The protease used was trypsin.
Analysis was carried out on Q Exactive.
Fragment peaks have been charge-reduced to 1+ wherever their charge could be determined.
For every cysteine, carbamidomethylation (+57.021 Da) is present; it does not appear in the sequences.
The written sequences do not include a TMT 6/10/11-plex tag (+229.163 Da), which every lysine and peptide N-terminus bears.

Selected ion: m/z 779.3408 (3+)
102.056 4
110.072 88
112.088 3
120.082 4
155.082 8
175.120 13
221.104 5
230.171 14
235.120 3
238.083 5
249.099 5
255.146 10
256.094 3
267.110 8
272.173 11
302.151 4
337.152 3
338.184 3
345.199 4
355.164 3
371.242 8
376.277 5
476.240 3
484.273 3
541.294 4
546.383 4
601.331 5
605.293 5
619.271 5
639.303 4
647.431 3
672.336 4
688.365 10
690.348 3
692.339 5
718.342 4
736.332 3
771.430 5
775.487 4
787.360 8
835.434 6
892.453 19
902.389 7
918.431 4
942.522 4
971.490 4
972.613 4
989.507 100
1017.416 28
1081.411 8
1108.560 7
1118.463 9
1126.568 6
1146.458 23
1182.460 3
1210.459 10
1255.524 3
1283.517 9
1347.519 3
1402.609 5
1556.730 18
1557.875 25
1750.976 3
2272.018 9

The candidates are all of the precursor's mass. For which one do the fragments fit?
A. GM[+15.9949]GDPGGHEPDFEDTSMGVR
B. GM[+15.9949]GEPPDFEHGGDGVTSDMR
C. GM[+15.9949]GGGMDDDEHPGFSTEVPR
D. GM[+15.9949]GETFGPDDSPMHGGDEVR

C (GM[+15.9949]GGGMDDDEHPGFSTEVPR).

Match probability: 0.98
Peak assignments:
102.06,immonium E
110.07,immonium H
112.09,immonium R-NH3
120.08,immonium F
155.08,PG internal
175.12,y1
230.17,cleaved tag
235.12,HP internal
249.10,EH-H2O internal
255.15,y2-NH3
267.11,EH internal
272.17,y2
302.15,PGF internal
371.24,y3
484.27,b4-CH4SO
541.29,b5-CH4SO
601.33,y5
605.29,b5
619.27,PGFSTE internal
672.34,b6-CH4SO
688.37,y6
736.33,b6
787.36,b7-CH4SO
835.43,y7
892.45,y8
902.39,b8-CH4SO
971.49,y9-H2O
989.51,y9
1017.42,b9-CH4SO
1081.41,b9
1108.56,y10-H2O
1126.57,y10
1146.46,b10-CH4SO
1182.46,a10
1210.46,b10
1283.52,b11-CH4SO
1347.52,b11